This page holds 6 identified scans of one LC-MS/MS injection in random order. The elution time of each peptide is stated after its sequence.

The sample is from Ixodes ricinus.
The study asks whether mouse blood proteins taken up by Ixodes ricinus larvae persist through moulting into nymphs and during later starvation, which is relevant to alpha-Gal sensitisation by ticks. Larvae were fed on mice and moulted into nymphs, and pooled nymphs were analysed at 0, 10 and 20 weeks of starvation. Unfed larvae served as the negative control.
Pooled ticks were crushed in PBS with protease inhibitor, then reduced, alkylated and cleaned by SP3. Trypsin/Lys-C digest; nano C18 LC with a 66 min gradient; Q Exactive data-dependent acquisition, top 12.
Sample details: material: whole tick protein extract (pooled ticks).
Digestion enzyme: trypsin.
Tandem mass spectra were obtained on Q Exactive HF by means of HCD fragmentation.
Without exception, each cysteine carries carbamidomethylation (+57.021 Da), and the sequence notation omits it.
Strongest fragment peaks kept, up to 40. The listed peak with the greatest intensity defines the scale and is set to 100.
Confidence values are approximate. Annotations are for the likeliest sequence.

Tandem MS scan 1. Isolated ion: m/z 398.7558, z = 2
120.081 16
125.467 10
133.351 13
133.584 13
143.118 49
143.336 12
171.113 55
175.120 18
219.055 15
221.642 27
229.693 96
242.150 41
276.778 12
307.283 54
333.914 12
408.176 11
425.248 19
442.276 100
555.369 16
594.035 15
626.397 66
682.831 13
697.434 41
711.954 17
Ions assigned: 143.118 (a2), 171.113 (b2), 175.120 (y1), 221.642 (y4 2+), 242.150 (b3), 425.248 (y4-NH3), 442.276 (y4), 626.397 (y6), 697.434 (y7)
Peptide call: VAALPGLR [near certain, 99%]
RT: 36.1 min

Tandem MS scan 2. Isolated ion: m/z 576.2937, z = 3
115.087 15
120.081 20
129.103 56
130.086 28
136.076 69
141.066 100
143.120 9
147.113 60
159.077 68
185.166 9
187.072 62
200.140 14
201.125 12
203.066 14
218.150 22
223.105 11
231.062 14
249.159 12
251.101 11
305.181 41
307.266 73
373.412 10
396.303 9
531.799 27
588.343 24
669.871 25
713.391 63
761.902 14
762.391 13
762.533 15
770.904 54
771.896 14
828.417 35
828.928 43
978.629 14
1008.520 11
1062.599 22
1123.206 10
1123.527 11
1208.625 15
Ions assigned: 129.103 (y1-H2O), 130.086 (y1-NH3), 136.076 (imm(Y)), 147.113 (y1), 159.077 (a2), 187.072 (b2), 200.140 (y2-H2O), 201.125 (y2-NH3), 203.066 (int. DS), 218.150 (y2), 223.105 (int. SY-CO), 231.062 (int. DD), 251.101 (int. SY), 305.181 (y3), 531.799 (y9 2+), 588.343 (y10 2+), 669.871 (y11 2+), 713.391 (y12 2+), 761.902 (y13-H2O 2+), 762.391 (y13-NH3 2+), 770.904 (y13 2+), 828.417 (y14 2+), 1062.599 (y9)
Peptide call: ADDSYLPREVYLSAK [near certain, 99%]
RT: 43.0 min

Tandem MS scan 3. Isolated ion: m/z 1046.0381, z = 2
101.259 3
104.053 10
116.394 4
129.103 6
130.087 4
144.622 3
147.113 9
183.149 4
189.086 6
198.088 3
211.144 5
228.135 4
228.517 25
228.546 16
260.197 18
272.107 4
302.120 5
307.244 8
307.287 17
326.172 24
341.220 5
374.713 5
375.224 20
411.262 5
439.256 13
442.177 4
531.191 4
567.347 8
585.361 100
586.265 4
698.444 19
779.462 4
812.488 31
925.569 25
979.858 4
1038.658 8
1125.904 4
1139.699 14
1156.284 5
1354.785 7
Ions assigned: 104.053 (imm(M)), 129.103 (y1-H2O), 130.087 (y1-NH3), 147.113 (y1), 183.149 (int. LP-CO), 189.086 (b2), 211.144 (int. LP), 228.135 (int. IN), 260.197 (y2), 302.120 (b3-H2O), 326.172 (int. PID), 341.220 (int. IIN), 375.224 (y3), 439.256 (int. LPID), 567.347 (y5-H2O), 585.361 (y5), 698.444 (y6), 812.488 (y7), 925.569 (y8), 1038.658 (y9), 1139.699 (y10), 1354.785 (y12)
Peptide call: TSMGTGSDSQTIINLPIDLK [near certain, 99%]
RT: 56.0 min

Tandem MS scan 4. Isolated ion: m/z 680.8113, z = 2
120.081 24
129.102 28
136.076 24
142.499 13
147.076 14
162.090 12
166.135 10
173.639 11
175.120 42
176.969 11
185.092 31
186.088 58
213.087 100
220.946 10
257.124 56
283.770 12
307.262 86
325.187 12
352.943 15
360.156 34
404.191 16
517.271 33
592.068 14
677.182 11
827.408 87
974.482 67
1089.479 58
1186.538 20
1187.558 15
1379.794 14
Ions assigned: 120.081 (imm(F)), 136.076 (imm(Y)), 147.076 (a2), 175.120 (y1), 185.092 (int. SP), 213.087 (int. PD), 360.156 (int. PDF), 404.191 (y3), 517.271 (y4), 827.408 (y6), 974.482 (y7), 1089.479 (y8), 1186.538 (y9)
Peptide call: SSPDFFYLNDR [near certain, 99%]
RT: 48.3 min

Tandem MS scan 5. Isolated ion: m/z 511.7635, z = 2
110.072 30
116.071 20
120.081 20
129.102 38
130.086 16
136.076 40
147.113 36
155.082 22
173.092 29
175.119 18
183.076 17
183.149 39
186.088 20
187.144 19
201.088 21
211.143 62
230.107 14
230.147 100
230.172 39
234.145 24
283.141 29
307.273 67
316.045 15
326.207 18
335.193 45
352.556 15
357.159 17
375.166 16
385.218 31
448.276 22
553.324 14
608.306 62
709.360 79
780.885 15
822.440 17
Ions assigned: 129.102 (y1-H2O), 130.086 (y1-NH3), 147.113 (y1), 173.092 (a2), 183.076 (b2-H2O), 201.088 (b2), 234.145 (y2), 335.193 (y3), 448.276 (y4), 608.306 (y5), 709.360 (y6), 822.440 (y7)
Peptide call: EALTCITSK [near certain, 99%]
RT: 31.0 min

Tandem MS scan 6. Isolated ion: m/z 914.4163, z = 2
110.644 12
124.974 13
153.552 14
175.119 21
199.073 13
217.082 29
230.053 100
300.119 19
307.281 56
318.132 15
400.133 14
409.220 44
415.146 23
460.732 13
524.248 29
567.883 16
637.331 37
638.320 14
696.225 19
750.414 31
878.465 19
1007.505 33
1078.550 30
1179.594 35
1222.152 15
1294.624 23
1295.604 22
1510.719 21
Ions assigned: 175.119 (y1), 199.073 (b2-H2O), 217.082 (b2), 300.119 (b3-H2O), 318.132 (b3), 409.220 (y3), 415.146 (b4-H2O), 524.248 (y4), 637.331 (y5), 750.414 (y6), 878.465 (y7), 1007.505 (y8), 1078.550 (y9), 1179.594 (y10), 1294.624 (y11), 1510.719 (y13)
Peptide call: ESTDTDTAEQIIDSFR [near certain, 99%]
RT: 56.9 min